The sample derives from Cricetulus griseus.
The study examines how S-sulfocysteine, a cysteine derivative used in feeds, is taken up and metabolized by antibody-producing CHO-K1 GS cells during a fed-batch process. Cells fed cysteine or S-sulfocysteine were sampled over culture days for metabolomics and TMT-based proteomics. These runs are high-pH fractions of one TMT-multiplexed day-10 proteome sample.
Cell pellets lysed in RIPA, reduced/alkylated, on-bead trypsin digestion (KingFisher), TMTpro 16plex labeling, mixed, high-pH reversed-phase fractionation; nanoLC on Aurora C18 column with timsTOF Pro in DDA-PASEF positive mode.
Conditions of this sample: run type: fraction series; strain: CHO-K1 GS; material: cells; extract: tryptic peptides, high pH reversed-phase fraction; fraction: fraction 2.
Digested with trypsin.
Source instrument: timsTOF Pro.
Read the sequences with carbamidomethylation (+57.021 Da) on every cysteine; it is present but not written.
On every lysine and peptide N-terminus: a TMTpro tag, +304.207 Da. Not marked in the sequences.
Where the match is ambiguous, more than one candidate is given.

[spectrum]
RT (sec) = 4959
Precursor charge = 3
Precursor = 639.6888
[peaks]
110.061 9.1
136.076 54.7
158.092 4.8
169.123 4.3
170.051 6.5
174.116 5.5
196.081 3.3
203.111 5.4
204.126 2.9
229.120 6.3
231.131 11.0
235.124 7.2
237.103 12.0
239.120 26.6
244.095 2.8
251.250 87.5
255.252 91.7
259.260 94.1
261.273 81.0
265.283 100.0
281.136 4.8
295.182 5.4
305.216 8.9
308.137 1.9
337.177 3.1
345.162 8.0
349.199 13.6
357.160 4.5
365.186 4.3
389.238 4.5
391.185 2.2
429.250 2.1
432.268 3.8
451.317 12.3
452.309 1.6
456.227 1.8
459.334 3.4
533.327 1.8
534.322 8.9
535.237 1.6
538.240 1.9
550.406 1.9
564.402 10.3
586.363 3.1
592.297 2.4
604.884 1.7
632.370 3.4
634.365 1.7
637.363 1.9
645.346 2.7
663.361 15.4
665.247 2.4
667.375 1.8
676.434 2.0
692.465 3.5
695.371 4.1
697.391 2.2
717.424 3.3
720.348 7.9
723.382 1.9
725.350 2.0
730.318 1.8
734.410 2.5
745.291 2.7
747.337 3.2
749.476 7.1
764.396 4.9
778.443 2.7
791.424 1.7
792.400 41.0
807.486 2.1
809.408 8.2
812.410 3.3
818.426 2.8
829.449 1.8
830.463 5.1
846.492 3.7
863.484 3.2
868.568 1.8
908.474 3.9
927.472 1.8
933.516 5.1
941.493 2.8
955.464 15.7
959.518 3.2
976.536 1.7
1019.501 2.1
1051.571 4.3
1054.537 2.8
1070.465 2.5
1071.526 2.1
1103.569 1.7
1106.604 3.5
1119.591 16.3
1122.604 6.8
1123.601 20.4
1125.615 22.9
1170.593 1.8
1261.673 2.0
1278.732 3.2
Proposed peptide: QTEEYVNGQLK
ID confidence: secure, 99%
Not ruled out: none
Monoisotopic mass: 1916.0500 Da
Matched intensity: 19%
Cleavages seen: 9 of 10
Observed mass: 1916.045 Da
What each peak is: 136.08 Y immonium; 305.22 intact tag; 432.27 y5²⁺; 451.32 y1; 534.32 b2; 564.40 y2; 645.35 b3-H2O; 663.36 b3; 692.47 y3; 749.48 y4; 792.40 b4; 846.49 y5-NH3; 927.47 a5; 955.46 b5; 1054.54 b6